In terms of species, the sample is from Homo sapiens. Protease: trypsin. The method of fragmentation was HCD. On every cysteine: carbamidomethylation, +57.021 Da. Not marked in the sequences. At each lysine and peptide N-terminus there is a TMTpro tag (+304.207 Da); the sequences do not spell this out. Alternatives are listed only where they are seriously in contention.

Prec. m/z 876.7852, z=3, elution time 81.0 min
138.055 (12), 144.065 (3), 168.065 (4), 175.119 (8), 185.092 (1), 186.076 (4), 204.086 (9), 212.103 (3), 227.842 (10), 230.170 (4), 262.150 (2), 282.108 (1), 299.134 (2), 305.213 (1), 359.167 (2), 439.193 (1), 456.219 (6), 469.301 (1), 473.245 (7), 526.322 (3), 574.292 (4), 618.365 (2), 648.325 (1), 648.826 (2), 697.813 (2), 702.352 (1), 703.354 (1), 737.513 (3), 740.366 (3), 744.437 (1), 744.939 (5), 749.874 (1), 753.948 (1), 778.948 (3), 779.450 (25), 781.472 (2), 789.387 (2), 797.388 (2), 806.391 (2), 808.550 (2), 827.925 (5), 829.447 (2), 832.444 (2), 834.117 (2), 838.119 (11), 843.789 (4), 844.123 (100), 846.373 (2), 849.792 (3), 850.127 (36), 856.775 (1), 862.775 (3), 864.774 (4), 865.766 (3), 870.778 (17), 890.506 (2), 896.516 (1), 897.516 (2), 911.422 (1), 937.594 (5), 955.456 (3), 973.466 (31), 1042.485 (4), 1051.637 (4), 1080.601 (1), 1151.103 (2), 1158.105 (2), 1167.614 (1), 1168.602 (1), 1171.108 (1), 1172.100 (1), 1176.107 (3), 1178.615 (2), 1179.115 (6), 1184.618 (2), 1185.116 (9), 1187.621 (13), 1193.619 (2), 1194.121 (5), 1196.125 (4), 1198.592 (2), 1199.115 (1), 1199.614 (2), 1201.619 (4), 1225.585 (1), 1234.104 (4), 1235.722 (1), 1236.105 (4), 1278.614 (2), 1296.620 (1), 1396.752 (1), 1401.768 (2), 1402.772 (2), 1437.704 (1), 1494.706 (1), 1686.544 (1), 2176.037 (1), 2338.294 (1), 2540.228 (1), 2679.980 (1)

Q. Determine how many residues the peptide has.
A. The peptide has 18 residues.

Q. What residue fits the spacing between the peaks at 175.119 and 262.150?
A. The difference is 87.031, which corresponds to serine (S), residue mass 87.032.

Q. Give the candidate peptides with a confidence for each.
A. KAENPSPRS[Phospho]PSSQTPNSR
How sure: 99%
Could also be: -

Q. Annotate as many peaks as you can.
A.
ion	m/z
y1	175.119
y2	262.150
y4	473.245
y5	574.292
y6	702.352
y7	789.387
y9	973.466
y15++	846.373
b1	737.513
b2	808.550
b3	937.594
b3++	469.301
b4	1051.637
b4++	526.322
b6	1235.722
b6++	618.365
b8++	744.939
y3-NH3	359.167
y4-NH3	456.219
y9-H2O	955.456
y10-H3PO4	1042.485
y11-H3PO4	1198.592
y12-H3PO4++	648.325
y14-H3PO4++	740.366
y15-H3PO4++	797.388
b9-H3PO4++	779.450
b17-H3PO4++	1178.615
prec-H3PO4+++	844.123
prec-H2O+++	870.778
int PS	185.092
int NP	212.103
int NPS	299.134
intact tag	305.213
y12-H3PO4++ isotope	648.826
b17-H3PO4++ isotope	1179.115

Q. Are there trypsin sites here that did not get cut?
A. The chain stayed uncut after K1 and R8, which makes 2.

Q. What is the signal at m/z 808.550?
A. At m/z 808.550: b2, corresponding to the first 2 residues (KA), charge 1+.

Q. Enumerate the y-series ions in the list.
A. y1, y2, y4, y5, y6, y7, y9 and y15.